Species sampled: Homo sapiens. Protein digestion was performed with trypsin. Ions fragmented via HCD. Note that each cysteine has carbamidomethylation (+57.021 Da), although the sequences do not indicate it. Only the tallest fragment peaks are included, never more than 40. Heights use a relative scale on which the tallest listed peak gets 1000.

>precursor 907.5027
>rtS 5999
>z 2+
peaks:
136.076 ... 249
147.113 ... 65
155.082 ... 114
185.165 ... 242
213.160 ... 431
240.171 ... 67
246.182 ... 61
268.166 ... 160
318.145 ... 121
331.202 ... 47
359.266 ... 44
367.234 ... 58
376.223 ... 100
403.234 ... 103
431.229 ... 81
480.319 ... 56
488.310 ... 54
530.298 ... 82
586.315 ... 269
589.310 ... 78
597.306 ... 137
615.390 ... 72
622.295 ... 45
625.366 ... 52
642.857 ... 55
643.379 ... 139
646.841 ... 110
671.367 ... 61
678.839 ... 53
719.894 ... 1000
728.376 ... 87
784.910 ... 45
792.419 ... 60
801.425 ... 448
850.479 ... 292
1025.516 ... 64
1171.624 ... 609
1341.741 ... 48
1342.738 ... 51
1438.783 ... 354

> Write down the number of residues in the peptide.
Number of residues: 16.

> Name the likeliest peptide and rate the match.
1. VIYPGLPSHPQHELVK (confident)

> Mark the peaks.
136.076 imm Y, 147.113 y1, 155.082 int PG, 185.165 a2, 213.160 b2, 246.182 y2, 268.166 int PGL, 318.145 int YPG, 359.266 y3, 376.223 b3, 431.229 int IYPG, 488.310 y4, 530.298 b5, 586.315 y10++, 589.310 int PGLPSH, 615.390 a6, 625.366 y5, 642.857 y11++, 643.379 b6, 671.367 y12++, 719.894 y13++, 728.376 b13++, 784.910 b14++, 792.419 y14-H2O++, 801.425 y14++, 850.479 y7, 1171.624 y10, 1341.741 y12, 1342.738 y12 isotope, 1438.783 y13

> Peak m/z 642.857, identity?
The signal at m/z 642.857 corresponds to y11++, namely the last 11 residues (LPSHPQHELVK), charge 2+.

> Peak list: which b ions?
b2, b3, b5, b6, b13 and b14.